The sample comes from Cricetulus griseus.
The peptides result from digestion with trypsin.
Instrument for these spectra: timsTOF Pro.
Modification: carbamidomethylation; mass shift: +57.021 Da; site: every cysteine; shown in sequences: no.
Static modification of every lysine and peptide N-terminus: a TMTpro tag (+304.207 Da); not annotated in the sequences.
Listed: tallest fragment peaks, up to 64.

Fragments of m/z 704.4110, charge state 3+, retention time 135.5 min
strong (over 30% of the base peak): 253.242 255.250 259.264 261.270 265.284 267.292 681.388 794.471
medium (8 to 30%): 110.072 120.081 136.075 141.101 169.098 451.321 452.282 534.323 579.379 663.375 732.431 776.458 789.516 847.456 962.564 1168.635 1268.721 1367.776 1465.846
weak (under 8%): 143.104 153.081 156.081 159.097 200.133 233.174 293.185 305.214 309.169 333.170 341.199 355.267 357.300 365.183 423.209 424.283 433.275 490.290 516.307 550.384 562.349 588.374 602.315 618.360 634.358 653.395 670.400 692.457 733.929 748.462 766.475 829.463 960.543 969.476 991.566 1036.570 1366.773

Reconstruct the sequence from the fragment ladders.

The 3+ precursor at m/z 704.4110 corresponds to a neutral mass of 2110.211 Da.

y ladder (C-terminus first), start = water + proton (19.018):
y1 451.321: +432.303 = K(+304.21)
y2 579.379: +128.058 = Q
y3 692.457: +113.078 = L/I
y4 789.516: +97.059 = P
y6 1036.570: +247.054 = a gap, perhaps C(+57.02) + S
The last y ion falls 1074.65 short of MH+, which corresponds to an unread stretch

From a start of one proton (1.007), the b ions read from the N-terminal end:
b1 433.275: +432.268 = Q with the terminal +304.21
b2 534.323: +101.048 = T
b3 681.388: +147.065 = F
b4 794.471: +113.083 = L/I
b6 962.564: +168.093 = a gap, perhaps A + P

Joining the ladders at b 962.564 and y 1036.570: 113.09 = L/I

Reading, N- to C-terminus: QTFL[gap 168.093]L[gap 247.054]PLQK (unresolved stretches are given as masses). Leu and Ile weigh the same, so both are written L.

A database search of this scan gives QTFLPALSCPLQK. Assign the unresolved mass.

- PA: calculated 168.090, observed 168.093
- SC(cam): calculated 247.063, observed 247.054
Its calculated mass is 2110.211 Da, and the precursor gives 2110.211.

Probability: 99%
Annotated peaks: 451.32 = y1, 579.38 = y2, 692.46 = y3, 789.52 = y4, 1036.57 = y6, 433.28 = b1, 534.32 = b2, 681.39 = b3, 794.47 = b4, 962.56 = b6, 562.35 = y2-NH3, 516.31 = b2-H2O, 663.38 = b3-H2O, 776.46 = b4-H2O, 653.40 = a3, 766.48 = a4, 120.08 = imm. F, 305.21 = tag ion